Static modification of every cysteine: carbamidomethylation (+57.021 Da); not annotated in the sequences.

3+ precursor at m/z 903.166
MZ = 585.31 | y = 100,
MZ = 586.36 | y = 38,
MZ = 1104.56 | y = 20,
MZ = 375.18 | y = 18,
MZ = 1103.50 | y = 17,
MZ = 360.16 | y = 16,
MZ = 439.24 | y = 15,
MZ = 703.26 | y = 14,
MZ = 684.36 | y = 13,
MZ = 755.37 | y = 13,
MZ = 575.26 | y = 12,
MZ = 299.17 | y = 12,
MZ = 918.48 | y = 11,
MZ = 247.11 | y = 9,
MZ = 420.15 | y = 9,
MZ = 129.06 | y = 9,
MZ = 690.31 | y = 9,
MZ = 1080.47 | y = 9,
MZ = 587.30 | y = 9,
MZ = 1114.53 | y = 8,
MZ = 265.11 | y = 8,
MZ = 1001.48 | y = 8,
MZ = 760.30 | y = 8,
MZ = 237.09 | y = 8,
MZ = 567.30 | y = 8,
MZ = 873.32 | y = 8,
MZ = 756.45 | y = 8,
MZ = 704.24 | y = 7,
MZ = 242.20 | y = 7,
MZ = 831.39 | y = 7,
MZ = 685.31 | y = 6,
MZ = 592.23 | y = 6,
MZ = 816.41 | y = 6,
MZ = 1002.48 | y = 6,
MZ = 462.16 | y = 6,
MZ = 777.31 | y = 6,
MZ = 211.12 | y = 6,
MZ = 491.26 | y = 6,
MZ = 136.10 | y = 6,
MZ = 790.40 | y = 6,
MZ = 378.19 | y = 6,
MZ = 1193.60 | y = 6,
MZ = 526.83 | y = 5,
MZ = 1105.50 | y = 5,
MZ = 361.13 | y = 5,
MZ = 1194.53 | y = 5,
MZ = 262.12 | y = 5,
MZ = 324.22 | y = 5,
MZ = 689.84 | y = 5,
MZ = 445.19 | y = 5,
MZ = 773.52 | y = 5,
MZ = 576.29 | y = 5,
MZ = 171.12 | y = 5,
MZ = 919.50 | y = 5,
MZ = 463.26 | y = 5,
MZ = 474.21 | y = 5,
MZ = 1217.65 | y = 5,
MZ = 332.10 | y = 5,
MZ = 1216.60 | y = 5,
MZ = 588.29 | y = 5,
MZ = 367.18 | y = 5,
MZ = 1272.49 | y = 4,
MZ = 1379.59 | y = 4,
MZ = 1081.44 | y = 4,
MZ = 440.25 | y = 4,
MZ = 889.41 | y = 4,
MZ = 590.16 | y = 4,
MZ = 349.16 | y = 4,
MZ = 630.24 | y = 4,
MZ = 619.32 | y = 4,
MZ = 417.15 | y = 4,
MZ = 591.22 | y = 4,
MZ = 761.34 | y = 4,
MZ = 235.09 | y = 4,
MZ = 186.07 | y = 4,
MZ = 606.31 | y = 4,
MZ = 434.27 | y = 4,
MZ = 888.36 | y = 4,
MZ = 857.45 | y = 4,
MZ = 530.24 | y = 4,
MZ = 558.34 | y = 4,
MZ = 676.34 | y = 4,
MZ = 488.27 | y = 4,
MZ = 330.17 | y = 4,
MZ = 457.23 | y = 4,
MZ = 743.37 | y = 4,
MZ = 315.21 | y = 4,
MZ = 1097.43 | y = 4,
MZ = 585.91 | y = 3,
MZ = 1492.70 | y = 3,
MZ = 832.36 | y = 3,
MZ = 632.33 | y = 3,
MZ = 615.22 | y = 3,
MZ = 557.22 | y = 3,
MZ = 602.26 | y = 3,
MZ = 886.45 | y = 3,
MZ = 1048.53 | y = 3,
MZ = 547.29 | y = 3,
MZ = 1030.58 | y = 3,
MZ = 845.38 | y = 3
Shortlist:
1. YTILKPCGFLQGLIGQYAVPILDK, probability 99%
PTMs: only the fixed ones | Chemical formula: C128H203N29O33S | Protein match: NmrA-like (Tery_3162, Q10ZN4) | Location: 139-162 | Protein's organism: Trichodesmium erythraeum | Neutral mass: 2706.476 Da | Order taken from the database: Y1-T2, P6-F9, Q11-G12, D23-K24
Annotated peaks: {"129.06": "y1-H2O", "237.09": "a2", "247.11": "b2-H2O", "262.12": "y2", "265.11": "b2", "360.16": "b3-H2O", "361.13": "b3-H2O 13C", "375.18": "y3", "378.19": "b3", "488.27": "y4", "491.26": "b4", "567.30": "y5-H2O", "585.31": "y5", "602.26": "b5-NH3", "619.32": "b5", "684.36": "y6", "685.31": "y6 13C", "690.31": "b12++", "755.37": "y7", "756.45": "y7 13C", "831.39": "b15++", "918.48": "y8", "919.50": "y8 13C", "1080.47": "b9", "1081.44": "b9 13C", "1103.50": "y10", "1193.60": "b10", "1194.53": "b10 13C", "1216.60": "y11"}

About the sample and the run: Sample from Trichodesmium erythraeum IMS101. The sample: strain: IMS101. Proteins were digested with trypsin. Recorded on Orbitrap Fusion. Low-resolution MS/MS; allow 0.5 m/z on fragment masses.